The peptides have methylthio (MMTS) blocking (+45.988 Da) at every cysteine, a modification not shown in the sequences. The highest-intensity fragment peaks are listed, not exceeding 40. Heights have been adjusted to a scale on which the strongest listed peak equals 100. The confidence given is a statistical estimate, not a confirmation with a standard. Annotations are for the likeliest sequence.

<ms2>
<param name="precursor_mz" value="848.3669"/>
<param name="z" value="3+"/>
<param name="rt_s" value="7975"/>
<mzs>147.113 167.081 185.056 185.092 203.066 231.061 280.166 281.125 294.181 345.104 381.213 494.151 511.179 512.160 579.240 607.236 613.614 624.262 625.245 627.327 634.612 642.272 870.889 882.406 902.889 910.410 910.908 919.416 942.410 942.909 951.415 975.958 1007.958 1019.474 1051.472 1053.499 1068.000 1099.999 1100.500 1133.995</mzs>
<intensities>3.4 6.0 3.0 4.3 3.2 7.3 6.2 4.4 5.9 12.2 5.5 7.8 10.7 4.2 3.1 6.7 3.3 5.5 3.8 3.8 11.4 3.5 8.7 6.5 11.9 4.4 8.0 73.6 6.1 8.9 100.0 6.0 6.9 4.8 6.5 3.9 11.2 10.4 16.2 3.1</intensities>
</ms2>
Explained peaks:
147.113 → y1
167.081 → internal PS-H2O
185.092 → internal PS
203.066 → a2
231.061 → b2
294.181 → y2
345.104 → b3
381.213 → y3
511.179 → b5-H2O
512.160 → b5-NH3
624.262 → b6-H2O
625.245 → b6-NH3
627.327 → internal PPFER
642.272 → b6
870.889 → y15-CH4SO++
902.889 → y15++
919.416 → y16-CH4SO++
942.410 → y16-H2O++
942.909 → y16-NH3++
951.415 → y16++
975.958 → y17-CH4SO++
1007.958 → y17++
1019.474 → y18-CH4SO++
1051.472 → y18++
1068.000 → y19-CH4SO++
1099.999 → y19++
1100.500 → y19++ iso1
Proposed peptides:
- DDNPSLPPFERPEAEAM(ox)CTSFK, probability 90%
Modified residues: oxidation on M17
Elemental formula: C108H163N27O38S3
Error: -1.0 ppm
Intensity explained: 83%
Backbone bonds with an ion: 9 of 21
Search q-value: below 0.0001
From protein: Albumin (Alb, P07724)
Measured neutral mass: 2542.079 Da

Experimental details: The sample was sourced from Mus musculus. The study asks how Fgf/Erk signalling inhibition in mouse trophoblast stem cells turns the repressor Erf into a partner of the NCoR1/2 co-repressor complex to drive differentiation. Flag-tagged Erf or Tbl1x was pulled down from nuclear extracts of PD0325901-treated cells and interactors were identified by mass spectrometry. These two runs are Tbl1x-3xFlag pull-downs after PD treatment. The peptides result from digestion with trypsin. Spectra were acquired by HCD fragmentation.